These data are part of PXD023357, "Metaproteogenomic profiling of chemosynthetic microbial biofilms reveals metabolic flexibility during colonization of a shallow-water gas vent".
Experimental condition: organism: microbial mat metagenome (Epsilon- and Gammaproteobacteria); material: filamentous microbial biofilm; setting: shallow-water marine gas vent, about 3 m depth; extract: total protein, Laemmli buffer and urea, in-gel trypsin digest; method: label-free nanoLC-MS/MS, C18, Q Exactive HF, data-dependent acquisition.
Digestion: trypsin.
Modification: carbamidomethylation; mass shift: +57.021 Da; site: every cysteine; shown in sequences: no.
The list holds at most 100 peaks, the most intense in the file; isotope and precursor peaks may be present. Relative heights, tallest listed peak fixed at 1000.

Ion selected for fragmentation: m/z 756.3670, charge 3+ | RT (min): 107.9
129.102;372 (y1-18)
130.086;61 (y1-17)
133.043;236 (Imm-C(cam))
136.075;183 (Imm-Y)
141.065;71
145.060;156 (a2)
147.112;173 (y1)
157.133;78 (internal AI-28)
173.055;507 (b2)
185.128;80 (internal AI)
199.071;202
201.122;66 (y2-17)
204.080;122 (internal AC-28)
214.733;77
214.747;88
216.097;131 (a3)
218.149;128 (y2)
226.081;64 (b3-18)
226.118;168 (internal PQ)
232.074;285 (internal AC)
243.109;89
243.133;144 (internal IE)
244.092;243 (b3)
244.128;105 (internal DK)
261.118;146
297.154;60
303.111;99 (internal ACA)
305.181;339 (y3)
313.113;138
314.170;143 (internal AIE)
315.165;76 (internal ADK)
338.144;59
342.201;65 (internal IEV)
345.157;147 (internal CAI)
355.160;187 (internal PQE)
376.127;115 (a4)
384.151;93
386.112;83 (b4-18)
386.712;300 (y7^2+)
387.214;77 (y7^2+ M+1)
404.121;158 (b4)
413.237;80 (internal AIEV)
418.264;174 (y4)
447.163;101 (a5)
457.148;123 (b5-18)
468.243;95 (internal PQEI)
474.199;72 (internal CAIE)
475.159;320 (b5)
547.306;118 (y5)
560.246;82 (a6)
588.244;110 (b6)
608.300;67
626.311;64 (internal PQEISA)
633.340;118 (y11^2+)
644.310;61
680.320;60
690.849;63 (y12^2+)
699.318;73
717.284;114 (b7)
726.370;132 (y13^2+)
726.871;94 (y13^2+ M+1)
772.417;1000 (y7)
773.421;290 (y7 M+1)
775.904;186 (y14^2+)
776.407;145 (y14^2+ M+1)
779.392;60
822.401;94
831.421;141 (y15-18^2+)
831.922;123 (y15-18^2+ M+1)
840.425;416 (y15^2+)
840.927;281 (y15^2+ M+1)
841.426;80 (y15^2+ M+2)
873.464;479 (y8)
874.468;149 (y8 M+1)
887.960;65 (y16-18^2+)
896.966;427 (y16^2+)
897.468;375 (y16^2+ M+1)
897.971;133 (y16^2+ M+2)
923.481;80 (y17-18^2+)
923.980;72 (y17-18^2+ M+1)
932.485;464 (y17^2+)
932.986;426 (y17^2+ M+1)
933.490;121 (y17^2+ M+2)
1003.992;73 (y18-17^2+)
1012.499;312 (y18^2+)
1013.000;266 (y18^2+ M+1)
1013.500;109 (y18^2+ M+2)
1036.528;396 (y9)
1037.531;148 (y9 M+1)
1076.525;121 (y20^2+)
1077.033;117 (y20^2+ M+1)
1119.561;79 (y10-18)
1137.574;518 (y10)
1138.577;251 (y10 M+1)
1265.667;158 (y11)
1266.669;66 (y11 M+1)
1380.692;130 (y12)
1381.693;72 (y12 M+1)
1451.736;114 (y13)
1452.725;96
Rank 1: N[+0.9840]GACAIEVADKTYTPQEISAK
Confidence: 99%
Chemical formula: C96H155N25O36S
Calculated monoisotopic mass: 2266.0787 Da
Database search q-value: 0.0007
Neutral mass: 2266.079 Da
Residues whose order the peaks leave open: P15-Q16